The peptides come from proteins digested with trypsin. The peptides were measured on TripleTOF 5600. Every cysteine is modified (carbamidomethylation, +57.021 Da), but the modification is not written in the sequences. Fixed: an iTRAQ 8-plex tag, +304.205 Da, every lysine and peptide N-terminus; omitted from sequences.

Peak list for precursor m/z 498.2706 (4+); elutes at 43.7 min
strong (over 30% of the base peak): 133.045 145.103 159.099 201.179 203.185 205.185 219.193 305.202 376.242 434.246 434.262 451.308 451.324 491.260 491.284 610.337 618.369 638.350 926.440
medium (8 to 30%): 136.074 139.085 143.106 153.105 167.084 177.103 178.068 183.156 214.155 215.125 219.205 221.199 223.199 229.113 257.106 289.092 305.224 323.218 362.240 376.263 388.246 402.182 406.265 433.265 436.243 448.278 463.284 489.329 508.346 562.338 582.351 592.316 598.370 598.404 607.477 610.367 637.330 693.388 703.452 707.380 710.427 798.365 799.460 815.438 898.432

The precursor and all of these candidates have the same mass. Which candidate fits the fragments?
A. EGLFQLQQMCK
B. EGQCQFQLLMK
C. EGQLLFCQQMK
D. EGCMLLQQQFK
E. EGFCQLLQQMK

Selected: E, EGFCQLLQQMK. Matched b and y fragment ions: 3 for A, 4 for B, 5 for C, 3 for D and 8 for E.

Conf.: 0.99
What each peak is: 451.324 y1 | 582.351 y2 | 710.427 y3 | 434.262 b1 | 491.284 b2 | 638.350 b3 | 798.365 b4 | 926.440 b5 | 693.388 y3-NH3 | 406.265 a1 | 463.284 a2 | 610.367 a3 | 402.182 CQL internal | 133.045 Imm-C(cam)